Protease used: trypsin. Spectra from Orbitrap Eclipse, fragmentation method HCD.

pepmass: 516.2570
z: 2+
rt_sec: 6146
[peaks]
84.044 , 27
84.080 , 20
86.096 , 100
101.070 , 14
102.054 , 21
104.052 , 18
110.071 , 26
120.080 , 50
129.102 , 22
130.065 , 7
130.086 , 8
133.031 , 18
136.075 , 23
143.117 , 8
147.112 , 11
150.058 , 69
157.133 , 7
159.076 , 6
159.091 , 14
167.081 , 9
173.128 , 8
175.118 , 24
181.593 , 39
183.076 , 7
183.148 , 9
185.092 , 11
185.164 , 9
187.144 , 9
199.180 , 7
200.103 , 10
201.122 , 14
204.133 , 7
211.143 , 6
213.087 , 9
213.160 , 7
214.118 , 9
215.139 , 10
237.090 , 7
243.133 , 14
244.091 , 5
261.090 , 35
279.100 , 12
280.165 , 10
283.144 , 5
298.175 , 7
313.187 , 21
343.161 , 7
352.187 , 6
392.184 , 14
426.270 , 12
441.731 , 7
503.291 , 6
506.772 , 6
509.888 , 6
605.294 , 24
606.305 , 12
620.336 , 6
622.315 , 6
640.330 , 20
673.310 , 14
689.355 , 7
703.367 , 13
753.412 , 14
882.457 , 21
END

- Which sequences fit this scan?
  #1 VNEPSILEM, 0.98

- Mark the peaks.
  84.044 [imm. E-H2O] | 86.096 [imm. L/I] | 102.054 [imm. E] | 104.052 [imm. M] | 150.058 [y1+] | 214.118 [b2+] | 261.090 [y2-H2O+] | 279.100 [y2+] | 280.165 [int PSI-H2O] | 298.175 [int PSI] | 343.161 [b3+] | 392.184 [y3+] | 622.315 [b6-H2O+] | 640.330 [b6+] | 689.355 [y6+] | 753.412 [b7+] | 882.457 [b8+]

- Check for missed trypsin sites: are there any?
  Zero missed sites.